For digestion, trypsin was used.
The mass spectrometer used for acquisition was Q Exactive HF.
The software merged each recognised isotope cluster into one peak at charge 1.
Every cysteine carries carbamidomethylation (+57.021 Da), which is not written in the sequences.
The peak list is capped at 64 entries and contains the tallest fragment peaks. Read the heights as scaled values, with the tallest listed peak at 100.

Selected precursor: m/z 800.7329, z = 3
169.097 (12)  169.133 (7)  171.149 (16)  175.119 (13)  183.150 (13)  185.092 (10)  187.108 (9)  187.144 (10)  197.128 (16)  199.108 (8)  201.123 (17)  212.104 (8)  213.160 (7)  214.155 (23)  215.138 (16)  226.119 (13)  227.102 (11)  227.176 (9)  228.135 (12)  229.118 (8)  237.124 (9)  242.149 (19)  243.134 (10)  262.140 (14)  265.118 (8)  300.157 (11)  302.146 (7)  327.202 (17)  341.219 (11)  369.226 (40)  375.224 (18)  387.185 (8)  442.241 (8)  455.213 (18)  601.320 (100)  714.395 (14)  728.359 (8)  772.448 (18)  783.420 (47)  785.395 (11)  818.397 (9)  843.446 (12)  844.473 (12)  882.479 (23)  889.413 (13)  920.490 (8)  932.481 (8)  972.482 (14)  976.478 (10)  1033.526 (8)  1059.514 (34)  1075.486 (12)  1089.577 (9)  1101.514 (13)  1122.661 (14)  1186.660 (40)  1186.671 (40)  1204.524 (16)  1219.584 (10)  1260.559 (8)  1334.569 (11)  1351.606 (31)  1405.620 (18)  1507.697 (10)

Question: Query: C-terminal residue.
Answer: That is lysine (K).

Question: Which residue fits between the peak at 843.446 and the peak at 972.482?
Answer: It works out to 129.036, which fits glutamate (E) (residue mass 129.043).

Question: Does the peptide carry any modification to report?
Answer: No, none.

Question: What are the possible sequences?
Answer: VVQLLDDVIADCSEELPELDK - 0.99

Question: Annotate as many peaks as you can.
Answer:
171.149 → a2
262.140 → y2
327.202 → b3
375.224 → y3
455.213 → internal PELD
601.320 → y5
714.395 → y6
783.420 → b7
843.446 → y7
882.479 → b8
972.482 → y8
1059.514 → y9
1101.514 → y19^2+
1334.569 → y11
1405.620 → y12

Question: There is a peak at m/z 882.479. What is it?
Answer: m/z 882.479 corresponds to b8, i.e. the first 8 residues (VVQLLDDV), charge 1+.

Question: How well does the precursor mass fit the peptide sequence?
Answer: The calculated m/z comes out at 800.7332, for an error of -0.4 ppm.

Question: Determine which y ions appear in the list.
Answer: y2, y3, y5, y6, y7, y8, y9, y11, y12 and y19.

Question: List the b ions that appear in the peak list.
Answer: b3, b7 and b8.